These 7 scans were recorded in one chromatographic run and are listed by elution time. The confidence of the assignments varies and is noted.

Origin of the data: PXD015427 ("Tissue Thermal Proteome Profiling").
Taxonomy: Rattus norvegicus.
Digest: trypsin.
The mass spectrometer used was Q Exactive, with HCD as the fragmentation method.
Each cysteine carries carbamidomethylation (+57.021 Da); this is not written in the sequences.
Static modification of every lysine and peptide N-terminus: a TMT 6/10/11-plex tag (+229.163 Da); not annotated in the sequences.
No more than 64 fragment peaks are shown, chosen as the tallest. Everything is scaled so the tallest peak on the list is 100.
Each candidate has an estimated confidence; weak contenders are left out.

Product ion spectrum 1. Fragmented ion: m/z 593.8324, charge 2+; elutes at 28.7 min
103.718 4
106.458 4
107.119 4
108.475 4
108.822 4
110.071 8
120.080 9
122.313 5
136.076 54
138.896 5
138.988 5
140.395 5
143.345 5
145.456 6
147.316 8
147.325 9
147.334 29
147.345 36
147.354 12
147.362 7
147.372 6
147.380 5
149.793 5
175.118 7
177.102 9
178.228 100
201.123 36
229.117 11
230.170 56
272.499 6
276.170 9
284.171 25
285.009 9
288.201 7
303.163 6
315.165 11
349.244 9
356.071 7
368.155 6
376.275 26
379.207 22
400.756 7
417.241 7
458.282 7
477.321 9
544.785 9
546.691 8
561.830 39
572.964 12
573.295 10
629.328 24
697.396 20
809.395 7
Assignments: no ion series assigned
Best hit: unknown

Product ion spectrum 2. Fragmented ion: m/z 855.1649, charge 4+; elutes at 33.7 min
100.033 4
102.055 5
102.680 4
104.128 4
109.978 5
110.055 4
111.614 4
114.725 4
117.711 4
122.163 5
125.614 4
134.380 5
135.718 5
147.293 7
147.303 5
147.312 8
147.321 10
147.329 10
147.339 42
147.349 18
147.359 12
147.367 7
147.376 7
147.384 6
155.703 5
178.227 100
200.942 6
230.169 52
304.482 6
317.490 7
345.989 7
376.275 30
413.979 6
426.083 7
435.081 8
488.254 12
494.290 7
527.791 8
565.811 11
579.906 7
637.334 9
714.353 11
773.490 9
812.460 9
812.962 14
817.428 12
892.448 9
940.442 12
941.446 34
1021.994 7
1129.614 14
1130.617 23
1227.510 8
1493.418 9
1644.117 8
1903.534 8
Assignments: no ion series assigned
Best hit: none found

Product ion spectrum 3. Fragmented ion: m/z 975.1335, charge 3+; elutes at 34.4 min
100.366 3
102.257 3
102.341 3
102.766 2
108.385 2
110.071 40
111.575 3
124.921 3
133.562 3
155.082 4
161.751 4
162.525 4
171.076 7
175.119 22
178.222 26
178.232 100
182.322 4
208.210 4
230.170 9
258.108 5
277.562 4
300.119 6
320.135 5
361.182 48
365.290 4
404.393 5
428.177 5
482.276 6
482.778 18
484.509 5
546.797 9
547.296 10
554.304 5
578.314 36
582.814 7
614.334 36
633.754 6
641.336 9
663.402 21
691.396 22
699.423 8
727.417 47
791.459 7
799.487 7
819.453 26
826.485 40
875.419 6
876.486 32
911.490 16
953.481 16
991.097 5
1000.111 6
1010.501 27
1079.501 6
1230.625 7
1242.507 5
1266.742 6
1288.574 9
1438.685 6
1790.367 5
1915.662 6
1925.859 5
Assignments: {"110.07": "immonium H", "175.12": "y1", "230.17": "cleaved tag", "361.18": "y3", "482.28": "b7 2+", "546.80": "b8 2+", "547.30": "b8 2+ M+1", "614.33": "b4", "699.42": "a5", "727.42": "b5", "826.49": "b6", "875.42": "y9", "1288.57": "y13"}
Best hit: GPETIVHEAQDAGTPNSDATGAVDGER 0.90

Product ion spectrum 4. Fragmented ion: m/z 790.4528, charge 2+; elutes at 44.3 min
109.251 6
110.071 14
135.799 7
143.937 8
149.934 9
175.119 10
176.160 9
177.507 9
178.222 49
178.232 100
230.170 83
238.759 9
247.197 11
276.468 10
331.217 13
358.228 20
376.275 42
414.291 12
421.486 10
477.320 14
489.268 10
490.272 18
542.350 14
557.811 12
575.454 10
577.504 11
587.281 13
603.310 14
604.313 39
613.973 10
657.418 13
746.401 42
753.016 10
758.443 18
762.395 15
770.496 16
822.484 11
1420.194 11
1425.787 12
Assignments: no ion series assigned
Best hit: unidentified

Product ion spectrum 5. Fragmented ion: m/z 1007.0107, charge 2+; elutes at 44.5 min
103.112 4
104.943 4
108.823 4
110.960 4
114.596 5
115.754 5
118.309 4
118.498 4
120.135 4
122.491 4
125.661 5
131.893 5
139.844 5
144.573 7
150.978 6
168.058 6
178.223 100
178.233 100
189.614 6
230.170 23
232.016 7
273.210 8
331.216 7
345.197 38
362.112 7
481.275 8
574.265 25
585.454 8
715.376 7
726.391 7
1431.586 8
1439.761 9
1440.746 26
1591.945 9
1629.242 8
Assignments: no ion series assigned
Best hit: no confident match

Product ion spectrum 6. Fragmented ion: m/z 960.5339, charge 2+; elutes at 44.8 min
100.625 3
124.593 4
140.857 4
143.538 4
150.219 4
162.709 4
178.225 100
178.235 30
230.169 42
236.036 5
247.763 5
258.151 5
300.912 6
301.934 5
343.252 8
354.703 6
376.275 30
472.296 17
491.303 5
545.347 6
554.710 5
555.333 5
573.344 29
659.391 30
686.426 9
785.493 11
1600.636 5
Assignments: {"230.17": "cleaved tag", "343.25": "b1", "376.28": "y1", "472.30": "b2", "491.30": "y2", "545.35": "a3", "555.33": "b3-H2O", "573.34": "b3", "659.39": "y4", "686.43": "b4", "785.49": "b5"}
Best hit: LETIVCTGSAPADK 0.95

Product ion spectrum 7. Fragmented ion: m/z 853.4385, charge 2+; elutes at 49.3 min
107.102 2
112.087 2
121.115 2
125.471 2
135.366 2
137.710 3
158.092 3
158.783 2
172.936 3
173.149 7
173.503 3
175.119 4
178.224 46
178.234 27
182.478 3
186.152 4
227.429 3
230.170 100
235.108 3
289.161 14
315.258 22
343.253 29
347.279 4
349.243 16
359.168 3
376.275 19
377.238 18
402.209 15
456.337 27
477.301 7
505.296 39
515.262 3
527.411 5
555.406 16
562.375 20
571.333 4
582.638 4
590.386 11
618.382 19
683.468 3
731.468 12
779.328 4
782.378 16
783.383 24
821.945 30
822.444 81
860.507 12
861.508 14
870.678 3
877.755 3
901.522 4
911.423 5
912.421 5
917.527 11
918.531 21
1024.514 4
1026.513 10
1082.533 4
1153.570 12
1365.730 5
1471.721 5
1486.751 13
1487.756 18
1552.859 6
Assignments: {"112.09": "immonium R-NH3", "158.09": "y1-NH3", "175.12": "y1", "230.17": "cleaved tag", "349.24": "a1", "377.24": "b1", "402.21": "y4-CH4SO", "477.30": "a2", "505.30": "b2", "590.39": "a3", "618.38": "b3", "731.47": "b4", "782.38": "y8-CH4SO", "860.51": "b5", "911.42": "y9-CH4SO", "912.42": "y9-CH4SO M+1", "917.53": "b6"}
Best hit: FQLLEGPPESM[Oxidation]GR 0.65; or other 0.35